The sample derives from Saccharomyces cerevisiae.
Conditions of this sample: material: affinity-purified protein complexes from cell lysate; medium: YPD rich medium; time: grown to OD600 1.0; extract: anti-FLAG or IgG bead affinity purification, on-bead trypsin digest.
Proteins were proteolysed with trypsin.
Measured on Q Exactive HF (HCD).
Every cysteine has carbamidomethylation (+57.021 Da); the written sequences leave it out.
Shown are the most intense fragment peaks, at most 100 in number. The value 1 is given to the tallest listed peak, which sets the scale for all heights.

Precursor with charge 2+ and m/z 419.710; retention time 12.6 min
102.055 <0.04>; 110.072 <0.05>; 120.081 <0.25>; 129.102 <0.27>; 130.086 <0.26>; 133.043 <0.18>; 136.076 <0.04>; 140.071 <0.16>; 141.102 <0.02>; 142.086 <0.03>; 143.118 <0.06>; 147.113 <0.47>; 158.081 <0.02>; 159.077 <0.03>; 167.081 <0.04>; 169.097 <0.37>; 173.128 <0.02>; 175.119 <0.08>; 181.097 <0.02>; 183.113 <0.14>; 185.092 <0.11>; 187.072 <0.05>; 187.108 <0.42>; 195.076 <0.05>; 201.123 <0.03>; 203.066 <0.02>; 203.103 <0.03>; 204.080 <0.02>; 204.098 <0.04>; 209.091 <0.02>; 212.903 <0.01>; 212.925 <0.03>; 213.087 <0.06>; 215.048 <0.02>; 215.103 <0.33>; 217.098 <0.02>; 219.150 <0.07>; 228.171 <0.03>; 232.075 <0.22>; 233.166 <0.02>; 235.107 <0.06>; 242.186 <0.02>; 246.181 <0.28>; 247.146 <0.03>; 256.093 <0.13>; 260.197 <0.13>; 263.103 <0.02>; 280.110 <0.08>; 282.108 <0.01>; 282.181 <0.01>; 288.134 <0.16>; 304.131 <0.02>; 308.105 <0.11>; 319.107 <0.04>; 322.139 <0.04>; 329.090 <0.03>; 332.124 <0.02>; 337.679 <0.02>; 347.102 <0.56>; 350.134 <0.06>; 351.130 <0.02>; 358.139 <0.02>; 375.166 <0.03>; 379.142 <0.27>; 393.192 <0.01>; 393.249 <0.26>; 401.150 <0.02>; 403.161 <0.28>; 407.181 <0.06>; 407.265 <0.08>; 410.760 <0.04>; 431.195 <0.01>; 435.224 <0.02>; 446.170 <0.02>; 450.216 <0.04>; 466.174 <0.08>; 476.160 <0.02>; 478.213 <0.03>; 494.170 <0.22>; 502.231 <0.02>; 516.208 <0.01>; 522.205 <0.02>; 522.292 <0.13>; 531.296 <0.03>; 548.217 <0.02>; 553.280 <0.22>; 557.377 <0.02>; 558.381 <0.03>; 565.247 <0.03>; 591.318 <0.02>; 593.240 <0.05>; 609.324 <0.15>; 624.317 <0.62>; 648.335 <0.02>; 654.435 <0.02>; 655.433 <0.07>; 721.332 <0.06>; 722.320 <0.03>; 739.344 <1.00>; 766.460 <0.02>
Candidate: VDACFVK
Conf.: secure
PTMs: only the fixed ones
Formula: C37H59N9O11S
Matched intensity: 64%
Source protein: Elongation factor 1-gamma 2 (TEF4, P36008)
Position in protein: 126-132
Species: Saccharomyces cerevisiae
Order not shown by the fragments: none
Labelled peaks:
* 120.081 = F immonium
* 129.102 = y1-H2O
* 130.086 = y1-NH3
* 133.043 = C(cam) immonium
* 147.113 = y1
* 159.077 = int. DA-CO
* 187.072 = int. DA
* 187.108 = a2
* 204.080 = int. AC-CO
* 215.103 = b2
* 219.150 = int. FV-CO
* 228.171 = y2-H2O
* 232.075 = int. AC
* 246.181 = y2
* 247.146 = int. FV
* 280.110 = int. CF-CO
* 308.105 = int. CF
* 347.102 = int. DAC
* 379.142 = int. ACF
* 393.249 = y3
* 446.170 = b4
* 478.213 = int. ACFV
* 494.170 = int. DACF
* 553.280 = y4
* 565.247 = a5
* 593.240 = b5
* 624.317 = y5
* 721.332 = y6-H2O
* 722.320 = y6-NH3
* 739.344 = y6